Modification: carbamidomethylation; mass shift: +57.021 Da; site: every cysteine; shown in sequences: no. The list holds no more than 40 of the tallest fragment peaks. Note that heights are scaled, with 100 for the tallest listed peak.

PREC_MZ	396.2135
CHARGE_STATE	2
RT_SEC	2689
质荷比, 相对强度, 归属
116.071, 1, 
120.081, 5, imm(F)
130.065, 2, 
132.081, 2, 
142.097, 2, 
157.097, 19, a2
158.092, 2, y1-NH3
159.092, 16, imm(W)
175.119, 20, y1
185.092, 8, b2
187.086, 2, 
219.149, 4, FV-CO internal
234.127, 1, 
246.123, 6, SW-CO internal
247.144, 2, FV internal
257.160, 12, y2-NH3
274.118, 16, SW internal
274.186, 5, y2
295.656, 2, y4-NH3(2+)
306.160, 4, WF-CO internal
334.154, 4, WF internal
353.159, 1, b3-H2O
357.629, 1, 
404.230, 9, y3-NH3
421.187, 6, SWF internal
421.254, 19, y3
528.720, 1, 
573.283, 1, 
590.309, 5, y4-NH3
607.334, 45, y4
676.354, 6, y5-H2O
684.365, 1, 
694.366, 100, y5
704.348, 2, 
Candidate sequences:
- PSWFVR: 0.99
PTMs: none
Chemical formula: C39H54N10O8
Calculated mass: 790.4126 Da
Mass error: -0.2 ppm
Intensity explained: 95%
Species: Homo sapiens
Precursor neutral mass: 790.412 Da
Order not fixed by the main ion series: none

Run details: The sample is from Homo sapiens. Precursors were fragmented using HCD.